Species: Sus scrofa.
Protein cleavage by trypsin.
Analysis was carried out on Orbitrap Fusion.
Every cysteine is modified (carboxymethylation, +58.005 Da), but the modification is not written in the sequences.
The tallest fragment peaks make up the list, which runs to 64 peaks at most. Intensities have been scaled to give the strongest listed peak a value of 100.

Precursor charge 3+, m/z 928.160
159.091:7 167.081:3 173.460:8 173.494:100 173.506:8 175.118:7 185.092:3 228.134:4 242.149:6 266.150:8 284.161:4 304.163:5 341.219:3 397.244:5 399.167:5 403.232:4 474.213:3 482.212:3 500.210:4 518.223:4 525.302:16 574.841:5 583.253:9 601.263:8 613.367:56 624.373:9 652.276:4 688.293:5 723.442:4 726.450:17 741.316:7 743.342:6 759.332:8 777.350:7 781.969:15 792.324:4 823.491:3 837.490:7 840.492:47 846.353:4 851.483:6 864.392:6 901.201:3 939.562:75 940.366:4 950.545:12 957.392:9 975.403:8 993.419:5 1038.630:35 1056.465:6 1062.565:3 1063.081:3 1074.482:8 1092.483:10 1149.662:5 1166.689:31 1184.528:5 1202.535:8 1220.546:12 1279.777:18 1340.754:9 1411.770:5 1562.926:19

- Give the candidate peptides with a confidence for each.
  ETWTTSASEVQPSVLQVVNLPIVER, 99%

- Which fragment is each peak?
  175.12 -> y1 | 304.16 -> y2 | 403.23 -> y3 | 613.37 -> y5 | 726.45 -> y6 | 840.49 -> y7 | 939.56 -> y8 | 1038.63 -> y9 | 1166.69 -> y10 | 1279.78 -> y11 | 1562.93 -> y14 | 781.97 -> y14++ | 518.22 -> b4 | 777.35 -> b7 | 993.42 -> b9 | 1092.48 -> b10 | 1220.55 -> b11 | 1149.66 -> y10-NH3 | 574.84 -> y10-H2O++ | 837.49 -> y15-NH3++ | 399.17 -> b3-H2O | 500.21 -> b4-H2O | 601.26 -> b5-H2O | 688.29 -> b6-H2O | 759.33 -> b7-H2O | 846.35 -> b8-H2O | 975.40 -> b9-H2O | 1074.48 -> b10-H2O | 1202.54 -> b11-H2O | 167.08 -> internal PS-H2O | 185.09 -> internal PS | 228.13 -> internal VQ | 242.15 -> internal LQ | 266.15 -> internal PSV-H2O | 284.16 -> internal PSV | 341.22 -> internal VLQ | 397.24 -> internal PSVL | 525.30 -> internal PSVLQ | 624.37 -> internal PSVLQV | 159.09 -> imm. W

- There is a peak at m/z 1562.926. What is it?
  The ion y14 gives the peak at m/z 1562.926; it corresponds to the last 14 residues (PSVLQVVNLPIVER), charge 1+.

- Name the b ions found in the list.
  b4, b7, b9, b10 and b11.